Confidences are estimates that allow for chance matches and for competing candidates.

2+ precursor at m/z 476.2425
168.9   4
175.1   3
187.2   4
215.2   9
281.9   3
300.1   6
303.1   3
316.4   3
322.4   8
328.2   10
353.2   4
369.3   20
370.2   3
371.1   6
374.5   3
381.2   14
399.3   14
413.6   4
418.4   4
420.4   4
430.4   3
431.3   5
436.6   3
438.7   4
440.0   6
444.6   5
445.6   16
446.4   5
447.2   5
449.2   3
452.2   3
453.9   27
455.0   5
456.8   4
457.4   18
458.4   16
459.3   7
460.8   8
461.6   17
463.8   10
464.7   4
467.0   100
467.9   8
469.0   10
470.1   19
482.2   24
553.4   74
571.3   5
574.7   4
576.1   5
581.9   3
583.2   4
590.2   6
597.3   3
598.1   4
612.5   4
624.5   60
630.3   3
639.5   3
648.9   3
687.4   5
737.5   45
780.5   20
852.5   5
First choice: VDLAAC(+57.02)FR
Confidence: 0.99
PTMs: carbamidomethylation on C6
From protein: Aldolase (RL1161, Q1MK52)
Position in protein: 30-37
Measured neutral mass: 950.470 Da
Peak assignments:
168.9   4 n/a
175.1   3 y1
187.2   4 a2
215.2   9 b2
281.9   3 n/a
300.1   6 n/a
303.1   3 n/a
316.4   3 n/a
322.4   8 y2
328.2   10 b3
353.2   4 n/a
369.3   20 y6^2
370.2   3 n/a
371.1   6 n/a
374.5   3 n/a
381.2   14 b4-H2O
399.3   14 b4
413.6   4 n/a
418.4   4 n/a
420.4   4 n/a
430.4   3 n/a
431.3   5 n/a
436.6   3 n/a
438.7   4 n/a
440.0   6 n/a
444.6   5 n/a
445.6   16 n/a
446.4   5 n/a
447.2   5 n/a
449.2   3 n/a
452.2   3 b5-H2O
453.9   27 n/a
455.0   5 n/a
456.8   4 n/a
457.4   18 n/a
458.4   16 n/a
459.3   7 n/a
460.8   8 n/a
461.6   17 n/a
463.8   10 n/a
464.7   4 n/a
467.0   100 p-H2O^2
467.9   8 n/a
469.0   10 n/a
470.1   19 b5
482.2   24 y3
553.4   74 y4
571.3   5 n/a
574.7   4 n/a
576.1   5 n/a
581.9   3 n/a
583.2   4 n/a
590.2   6 n/a
597.3   3 n/a
598.1   4 n/a
612.5   4 n/a
624.5   60 y5
630.3   3 b6
639.5   3 n/a
648.9   3 n/a
687.4   5 n/a
737.5   45 y6
780.5   20 n/a
852.5   5 y7

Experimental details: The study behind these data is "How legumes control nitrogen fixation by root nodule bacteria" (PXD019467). In terms of species, the sample is from Rhizobium johnstonii 3841. Recorded for this sample: strain: 3841; material: bacterial cells (nodule bacteroids mixed with free-living cells); mix: unlabelled pea nodule bacteroids vs 15N-labelled free-living cells (AMS with succinate). The proteins were cleaved with trypsin. Instrument: LTQ Orbitrap, CID. The fragment scans are low resolution (about ±0.5 m/z).